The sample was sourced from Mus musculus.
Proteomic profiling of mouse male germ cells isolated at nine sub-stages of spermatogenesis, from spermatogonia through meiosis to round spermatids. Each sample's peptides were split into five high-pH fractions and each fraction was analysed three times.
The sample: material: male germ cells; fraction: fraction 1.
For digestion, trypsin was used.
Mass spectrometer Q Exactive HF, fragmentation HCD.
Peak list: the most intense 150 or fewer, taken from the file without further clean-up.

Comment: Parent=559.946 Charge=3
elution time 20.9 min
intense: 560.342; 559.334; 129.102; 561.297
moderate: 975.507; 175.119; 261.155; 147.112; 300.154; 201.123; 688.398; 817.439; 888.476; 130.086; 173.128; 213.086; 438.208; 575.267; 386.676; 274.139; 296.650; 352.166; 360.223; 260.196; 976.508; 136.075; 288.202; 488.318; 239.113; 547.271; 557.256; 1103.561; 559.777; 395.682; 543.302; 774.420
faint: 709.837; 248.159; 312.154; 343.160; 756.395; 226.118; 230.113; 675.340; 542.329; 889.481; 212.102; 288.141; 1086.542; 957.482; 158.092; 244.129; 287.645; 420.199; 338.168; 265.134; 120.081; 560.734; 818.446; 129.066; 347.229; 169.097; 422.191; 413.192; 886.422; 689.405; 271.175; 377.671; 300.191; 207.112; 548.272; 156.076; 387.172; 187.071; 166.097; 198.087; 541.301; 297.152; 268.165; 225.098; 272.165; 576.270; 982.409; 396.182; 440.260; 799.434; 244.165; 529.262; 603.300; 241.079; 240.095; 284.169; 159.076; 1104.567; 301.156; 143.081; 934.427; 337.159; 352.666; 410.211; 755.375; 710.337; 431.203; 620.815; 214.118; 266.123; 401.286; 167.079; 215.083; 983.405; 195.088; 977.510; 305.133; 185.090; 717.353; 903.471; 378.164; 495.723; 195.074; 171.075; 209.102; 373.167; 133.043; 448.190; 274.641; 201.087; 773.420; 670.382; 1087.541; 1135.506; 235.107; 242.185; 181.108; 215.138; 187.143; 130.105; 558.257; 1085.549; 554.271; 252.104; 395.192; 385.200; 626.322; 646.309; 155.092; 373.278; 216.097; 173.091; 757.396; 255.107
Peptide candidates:
1. HTQAHQSAEEASLLR (confidence 99%)
Mods: none; Molecular formula: C69H112N24O25; Backbone bonds with an ion: 11 of 14; Source protein: Nucleolar MIF4G domain-containing protein 1 (Nom1, Q3UFM5); Protein positions: 822-836; Neutral mass: 1676.816 Da
Assigned peaks:
y1-17 158.092
y1 175.119
b2 239.113
y2-17 271.175
y2 288.202
QAH internal 337.159
b6-18^2+ 343.160
b6^2+ 352.166
b6^2+ isotope 352.666
b7-18^2+ 386.676
b7-17^2+ 387.172
b7^2+ 395.682
b7^2+ isotope 396.182
y3 401.286
a4 410.211
b4-18 420.199
b8-18^2+ 422.191
b8^2+ 431.203
b4 438.208
y4 488.318
b9^2+ 495.723
y5-17 542.329
a5 547.271
a5 isotope 548.272
prec-17^3+ 554.271
b5-18 557.256
b5-18 isotope 558.257
b5 575.267
b5 isotope 576.270
y11^2+ 620.815
y6-18 670.382
y6 688.398
y6 isotope 689.405
y7-18 799.434
y7 817.439
y7 isotope 818.446
y8 888.476
y8 isotope 889.481
y9 975.507
y9 isotope 976.508
y9 2nd isotope 977.510
y10-18 1085.549
y10-17 1086.542
y10-17 isotope 1087.541
y10 1103.561
y10 isotope 1104.567